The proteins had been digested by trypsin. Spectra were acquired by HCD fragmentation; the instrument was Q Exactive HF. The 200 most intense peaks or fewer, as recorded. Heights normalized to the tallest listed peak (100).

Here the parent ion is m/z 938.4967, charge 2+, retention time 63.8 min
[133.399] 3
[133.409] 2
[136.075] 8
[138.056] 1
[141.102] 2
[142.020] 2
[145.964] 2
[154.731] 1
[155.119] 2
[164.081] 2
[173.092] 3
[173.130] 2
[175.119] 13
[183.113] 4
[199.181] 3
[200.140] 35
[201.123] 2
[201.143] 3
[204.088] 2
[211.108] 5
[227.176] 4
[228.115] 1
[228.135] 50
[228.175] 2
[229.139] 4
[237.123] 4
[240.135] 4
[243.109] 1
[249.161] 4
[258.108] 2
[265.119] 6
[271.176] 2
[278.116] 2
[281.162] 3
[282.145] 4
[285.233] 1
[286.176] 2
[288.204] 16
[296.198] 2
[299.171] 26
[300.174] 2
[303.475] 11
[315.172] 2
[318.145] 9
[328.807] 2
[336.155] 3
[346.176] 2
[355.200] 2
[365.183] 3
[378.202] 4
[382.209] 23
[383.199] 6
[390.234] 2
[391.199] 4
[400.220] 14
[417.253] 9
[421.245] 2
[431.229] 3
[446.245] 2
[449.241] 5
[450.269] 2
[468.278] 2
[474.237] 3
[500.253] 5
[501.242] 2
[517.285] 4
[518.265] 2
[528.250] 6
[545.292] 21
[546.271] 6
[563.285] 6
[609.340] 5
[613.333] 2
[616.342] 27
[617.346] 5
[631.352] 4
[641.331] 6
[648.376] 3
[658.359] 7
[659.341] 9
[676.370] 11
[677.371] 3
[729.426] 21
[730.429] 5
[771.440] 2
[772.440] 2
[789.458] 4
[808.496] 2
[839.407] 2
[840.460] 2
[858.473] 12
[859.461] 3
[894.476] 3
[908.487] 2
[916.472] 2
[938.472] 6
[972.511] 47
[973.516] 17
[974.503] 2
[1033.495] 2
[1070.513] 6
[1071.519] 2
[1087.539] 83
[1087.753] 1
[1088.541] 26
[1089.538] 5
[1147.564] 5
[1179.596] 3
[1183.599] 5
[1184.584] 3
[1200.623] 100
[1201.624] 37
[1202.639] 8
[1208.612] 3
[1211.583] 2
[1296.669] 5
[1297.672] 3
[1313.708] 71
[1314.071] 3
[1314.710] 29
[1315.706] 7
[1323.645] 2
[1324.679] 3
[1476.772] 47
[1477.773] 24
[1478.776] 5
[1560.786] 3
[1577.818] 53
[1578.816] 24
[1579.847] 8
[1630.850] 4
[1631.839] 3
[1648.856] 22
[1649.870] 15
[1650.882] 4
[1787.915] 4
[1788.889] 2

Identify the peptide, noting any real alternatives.
NLATYLLDNELAQEIR, 0.99

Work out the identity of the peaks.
[(136.075, "immonium Y"), (173.092, "internal-AT"), (175.119, "y1"), (199.181, "internal-LL-CO"), (200.140, "a2"), (201.143, "a2 iso1"), (211.108, "b2-NH3"), (227.176, "internal-LL"), (228.135, "b2"), (229.139, "b2 iso1"), (237.123, "internal-TY-CO"), (258.108, "internal-QE"), (265.119, "internal-TY"), (271.176, "a3"), (281.162, "b3-H2O"), (282.145, "b3-NH3"), (286.176, "internal-LAT"), (288.204, "y2"), (299.171, "b3"), (300.174, "b3 iso1"), (318.145, "internal-ATY-H2O"), (336.155, "internal-ATY"), (378.202, "internal-TYL"), (382.209, "b4-H2O"), (400.220, "b4"), (449.241, "internal-LATY"), (563.285, "b5"), (616.342, "y5"), (617.346, "y5 iso1"), (648.376, "a6"), (658.359, "b6-H2O"), (659.341, "b6-NH3"), (676.370, "b6"), (677.371, "b6 iso1"), (729.426, "y6"), (730.429, "y6 iso1"), (771.440, "b7-H2O"), (772.440, "b7-H2O iso1"), (789.458, "b7"), (840.460, "y7-H2O"), (858.473, "y7"), (972.511, "y8"), (973.516, "y8 iso1"), (1070.513, "y9-NH3"), (1071.519, "y9-NH3 iso1"), (1087.539, "y9"), (1088.541, "y9 iso1"), (1089.538, "y9 iso2"), (1147.564, "b10"), (1183.599, "y10-NH3"), (1200.623, "y10"), (1201.624, "y10 iso1"), (1313.708, "y11"), (1314.710, "y11 iso1"), (1315.706, "y11 iso2"), (1476.772, "y12"), (1477.773, "y12 iso1"), (1478.776, "y12 iso2"), (1560.786, "y13-NH3"), (1577.818, "y13"), (1578.816, "y13 iso1"), (1630.850, "y14-H2O"), (1648.856, "y14"), (1649.870, "y14 iso1"), (1650.882, "y14 iso2")]

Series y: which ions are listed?
y1, y2, y5, y6, y7, y8, y9, y10, y11, y12, y13 and y14.

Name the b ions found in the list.
b2, b3, b4, b5, b6, b7 and b10.